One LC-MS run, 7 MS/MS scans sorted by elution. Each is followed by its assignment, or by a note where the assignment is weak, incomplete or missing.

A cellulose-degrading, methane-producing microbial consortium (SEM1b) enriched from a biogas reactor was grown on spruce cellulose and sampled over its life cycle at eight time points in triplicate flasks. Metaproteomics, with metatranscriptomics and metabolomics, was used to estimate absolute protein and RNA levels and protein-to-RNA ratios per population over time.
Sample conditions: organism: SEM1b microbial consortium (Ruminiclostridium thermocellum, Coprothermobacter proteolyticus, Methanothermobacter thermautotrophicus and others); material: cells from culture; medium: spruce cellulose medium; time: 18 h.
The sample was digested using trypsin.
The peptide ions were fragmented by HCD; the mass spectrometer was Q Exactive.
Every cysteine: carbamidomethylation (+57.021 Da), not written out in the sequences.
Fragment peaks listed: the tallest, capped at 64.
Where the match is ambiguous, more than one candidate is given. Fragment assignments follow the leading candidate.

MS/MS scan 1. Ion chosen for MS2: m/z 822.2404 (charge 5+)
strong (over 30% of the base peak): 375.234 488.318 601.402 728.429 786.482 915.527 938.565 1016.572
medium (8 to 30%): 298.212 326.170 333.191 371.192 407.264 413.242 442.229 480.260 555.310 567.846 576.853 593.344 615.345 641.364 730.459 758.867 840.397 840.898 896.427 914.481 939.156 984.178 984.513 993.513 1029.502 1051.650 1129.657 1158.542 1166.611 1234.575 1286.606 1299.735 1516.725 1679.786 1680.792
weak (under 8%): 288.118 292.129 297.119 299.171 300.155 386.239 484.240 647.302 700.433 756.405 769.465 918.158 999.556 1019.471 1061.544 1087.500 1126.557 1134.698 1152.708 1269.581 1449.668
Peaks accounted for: nothing assigned
Best match: unidentified

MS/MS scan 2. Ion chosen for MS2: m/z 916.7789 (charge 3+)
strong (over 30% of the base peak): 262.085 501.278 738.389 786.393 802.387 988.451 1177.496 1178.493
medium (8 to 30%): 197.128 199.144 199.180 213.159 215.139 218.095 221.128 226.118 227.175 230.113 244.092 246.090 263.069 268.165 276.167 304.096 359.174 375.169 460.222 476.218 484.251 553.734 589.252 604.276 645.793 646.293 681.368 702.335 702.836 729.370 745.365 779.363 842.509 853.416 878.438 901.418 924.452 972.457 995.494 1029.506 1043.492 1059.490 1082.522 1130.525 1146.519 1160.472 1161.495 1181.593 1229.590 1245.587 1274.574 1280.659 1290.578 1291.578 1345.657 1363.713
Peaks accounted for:
276.167 y_2+ +TR
501.278 y_4+ +PQ
878.438 y_26+++
262.085 b_2+ +NM[Oxidation]
375.169 b_3+ +I
476.218 b_4+ +T
604.276 b_6+ +GA
1177.496 b_12+
1290.578 b_13+ +I
484.251 y_4-NH3+
1160.472 b_12-NH3+
230.113 internal TGA
244.092 internal DGA
304.096 internal MDG
1178.493 b_12+ 13C
1291.578 b_13+ 13C
Best match: NM[Oxidation]ITGAAQMDGAILVVAATDGVMPQTR picked at isotope +1
Confidence in the match: very low, 25%
Not ruled out: something unlisted (moderate, 75%)

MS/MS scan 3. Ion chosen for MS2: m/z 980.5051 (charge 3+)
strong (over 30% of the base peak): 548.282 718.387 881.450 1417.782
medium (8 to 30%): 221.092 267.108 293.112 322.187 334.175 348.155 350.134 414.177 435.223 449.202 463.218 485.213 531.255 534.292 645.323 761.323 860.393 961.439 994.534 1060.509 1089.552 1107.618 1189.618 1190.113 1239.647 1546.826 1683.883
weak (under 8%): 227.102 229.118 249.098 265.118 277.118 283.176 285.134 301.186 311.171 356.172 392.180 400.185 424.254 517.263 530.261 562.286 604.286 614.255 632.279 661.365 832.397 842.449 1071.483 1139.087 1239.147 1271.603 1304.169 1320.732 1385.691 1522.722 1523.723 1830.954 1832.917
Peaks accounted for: nothing assigned
Best match: unknown

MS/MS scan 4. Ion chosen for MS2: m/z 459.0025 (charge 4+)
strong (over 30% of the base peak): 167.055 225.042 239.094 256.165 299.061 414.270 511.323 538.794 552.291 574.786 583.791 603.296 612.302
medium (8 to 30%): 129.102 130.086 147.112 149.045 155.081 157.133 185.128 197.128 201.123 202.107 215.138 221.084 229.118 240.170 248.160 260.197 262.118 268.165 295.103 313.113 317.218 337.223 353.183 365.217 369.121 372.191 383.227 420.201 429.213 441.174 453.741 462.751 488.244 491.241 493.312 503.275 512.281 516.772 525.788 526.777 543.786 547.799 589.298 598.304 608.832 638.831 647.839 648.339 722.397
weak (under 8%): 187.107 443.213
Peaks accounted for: nothing assigned
Best match: unassigned

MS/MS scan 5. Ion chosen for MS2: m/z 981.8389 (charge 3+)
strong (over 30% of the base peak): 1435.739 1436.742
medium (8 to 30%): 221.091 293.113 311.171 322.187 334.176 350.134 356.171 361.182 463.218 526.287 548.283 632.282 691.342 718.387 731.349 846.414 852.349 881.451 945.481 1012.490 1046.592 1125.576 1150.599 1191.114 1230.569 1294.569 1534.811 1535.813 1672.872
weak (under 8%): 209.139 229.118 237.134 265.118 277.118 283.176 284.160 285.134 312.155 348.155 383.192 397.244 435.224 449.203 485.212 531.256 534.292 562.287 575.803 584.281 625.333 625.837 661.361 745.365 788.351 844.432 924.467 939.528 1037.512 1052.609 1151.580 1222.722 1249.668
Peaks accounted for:
322.187 y_2+ +FR
548.283 y_4+ +PE
661.361 y_5+ +I
718.387 y_6+ +G
881.451 y_7+ +Y
1012.490 y_8+ +M
1125.576 y_9+ +L
1435.739 y_13+
1534.811 y_14+ +V
945.481 y_17++ +AFH
924.467 y_24+++
334.176 b_3+ +LGY
463.218 b_4+ +E
562.287 b_5+ +V
531.256 y_4-NH3+
435.224 a_4+
534.292 a_5+
311.171 internal VPGG
348.155 internal FEA
350.134 internal GYE
356.171 internal AFH
449.203 internal GYEV
485.212 internal EAFH
1436.742 y_13+ 13C
1535.813 y_14+ 13C
Best match: LGYEVTIFEAFHVPGGVLMYGIPEFR picked at isotope +2
Confidence in the match: very high, 99%

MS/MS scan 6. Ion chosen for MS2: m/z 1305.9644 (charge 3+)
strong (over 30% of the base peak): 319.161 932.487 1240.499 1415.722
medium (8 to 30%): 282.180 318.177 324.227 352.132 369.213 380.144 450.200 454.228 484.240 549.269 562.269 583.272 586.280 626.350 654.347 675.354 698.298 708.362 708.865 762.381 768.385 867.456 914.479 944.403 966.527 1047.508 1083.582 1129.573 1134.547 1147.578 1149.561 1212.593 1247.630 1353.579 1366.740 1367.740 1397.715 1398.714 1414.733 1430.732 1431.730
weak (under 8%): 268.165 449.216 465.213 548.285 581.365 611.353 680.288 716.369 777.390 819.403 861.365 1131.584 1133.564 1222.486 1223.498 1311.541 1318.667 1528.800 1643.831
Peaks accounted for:
319.161 y_3+ +N[Deamidated]GK
450.200 y_4+ +M
549.269 y_5+ +V
1047.508 y_10+
1134.547 y_11+ +S
1247.630 y_12+ +L
1318.667 y_13+ +A
1415.722 y_14+ +P
708.362 y_14++
1528.800 y_15+ +I
1643.831 y_16+ +D
352.132 b_3+ +GFM[Oxidation]
562.269 b_5+ +PI
675.354 b_6+ +L
762.381 b_7+ +S
819.403 b_8+ +G
932.487 b_9+ +I
1147.578 b_12+ +GSA
1414.733 b_15+ +PGI
1397.715 y_14-H2O+
611.353 b_6-CH4SO+
914.479 b_9-H2O+
1083.582 b_12-CH4SO+
1129.573 b_12-H2O+
268.165 internal PGI
282.180 internal IPA
324.227 internal PIL
369.213 internal PALS
380.144 internal DYT
454.228 internal PGIGE
484.240 internal PALSD
581.365 internal PILSGI
583.272 internal PGIGEE
708.865 y_14++ 13C
1398.714 y_14-H2O+ 13C
Best match: GFM[Oxidation]PILSGIGSAPGIGEEDYTYDIPALSDGINVVMN[Deamidated]GK picked at isotope +1
Confidence in the match: high, 90%

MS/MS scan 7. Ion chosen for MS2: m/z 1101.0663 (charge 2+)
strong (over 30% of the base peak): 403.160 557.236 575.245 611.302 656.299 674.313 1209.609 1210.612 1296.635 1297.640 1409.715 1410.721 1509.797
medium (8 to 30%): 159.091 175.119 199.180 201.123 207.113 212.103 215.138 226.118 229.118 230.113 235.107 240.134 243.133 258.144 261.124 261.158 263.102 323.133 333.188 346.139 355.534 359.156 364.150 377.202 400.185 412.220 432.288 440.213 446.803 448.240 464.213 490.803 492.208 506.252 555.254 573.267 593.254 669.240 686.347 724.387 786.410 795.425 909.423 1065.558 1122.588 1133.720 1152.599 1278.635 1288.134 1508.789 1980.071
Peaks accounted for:
377.202 y_3+ +TEK
448.240 y_4+ +A
611.302 y_5+ +Y
724.387 y_6+ +I
795.425 y_7+ +A
1065.558 y_10+ +GNV
1209.609 y_12+ +GS
1296.635 y_13+ +S
1409.715 y_14+ +I
1508.789 y_15+ +V
235.107 b_2+ +SF
364.150 b_3+ +E
492.208 b_5+ +GA
593.254 b_6+ +T
258.144 y_2-H2O+
1278.635 y_13-H2O+
346.139 b_3-H2O+
403.160 b_4-H2O+
575.245 b_6-H2O+
674.313 b_7-H2O+
207.113 a_2+
464.213 a_5+
201.123 internal TV
212.103 internal GAT-H2O
230.113 internal GAT
359.156 internal EGAT
1210.612 y_12+ 13C
1297.640 y_13+ 13C
1410.721 y_14+ 13C
1509.797 y_15+ 13C
Best match: SFEGATVVISGSGNVAIYATEK picked at isotope +1
Confidence in the match: very high, 99%